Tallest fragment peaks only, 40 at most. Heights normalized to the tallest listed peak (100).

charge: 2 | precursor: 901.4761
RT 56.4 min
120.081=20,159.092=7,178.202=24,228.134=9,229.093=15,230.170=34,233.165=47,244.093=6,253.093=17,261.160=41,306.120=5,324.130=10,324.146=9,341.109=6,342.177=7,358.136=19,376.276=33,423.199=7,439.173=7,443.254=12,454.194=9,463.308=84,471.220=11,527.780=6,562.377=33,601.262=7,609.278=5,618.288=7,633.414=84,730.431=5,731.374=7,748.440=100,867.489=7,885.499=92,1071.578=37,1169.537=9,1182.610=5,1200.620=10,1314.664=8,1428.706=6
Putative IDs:
- LFINNEWHDAVSK[TMT6plex] (confidence 0.99)
Formula: C80[13C]4H125N20[15N]O23; Calculated mass: 1800.9362 Da; Error: +0.8 ppm; Matched intensity: 93%; Organism: Mus musculus
Marked peaks: 376.276 -> y1, 463.308 -> y2, 562.377 -> y3, 633.414 -> y4, 748.440 -> y5, 885.499 -> y6, 443.254 -> y6(2+), 1071.578 -> y7, 1200.620 -> y8, 1314.664 -> y9, 1428.706 -> y10, 261.160 -> b2, 731.374 -> b6, 1169.537 -> b9, 730.431 -> y5-H2O, 867.489 -> y6-H2O, 527.780 -> y7-NH3(2+), 1182.610 -> y8-H2O, 233.165 -> a2, 228.134 -> int(IN), 229.093 -> int(NN), 244.093 -> int(NE), 253.093 -> int(HD), 324.130 -> int(HDA), 324.146 -> int(WH), 342.177 -> int(INN), 358.136 -> int(NNE), 423.199 -> int(HDAV), 439.173 -> int(WHD), 471.220 -> int(INNE), 120.081 -> Imm-F, 159.092 -> Imm-W, 230.170 -> whole tag

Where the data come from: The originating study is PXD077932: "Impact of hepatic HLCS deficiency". This sample is of Mus musculus origin. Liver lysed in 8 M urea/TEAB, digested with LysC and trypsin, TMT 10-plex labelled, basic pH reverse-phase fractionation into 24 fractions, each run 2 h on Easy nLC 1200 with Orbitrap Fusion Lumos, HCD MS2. Sample conditions: run type: fraction series; material: liver; genotype: Hlcs floxed; time: 24 h fasted; tmt mix: eGFP-injected control and iCre-injected Hlcs liver knockout; fraction: 3. Digestion enzyme: trypsin. Instrument: Orbitrap Fusion Lumos; fragmentation: HCD.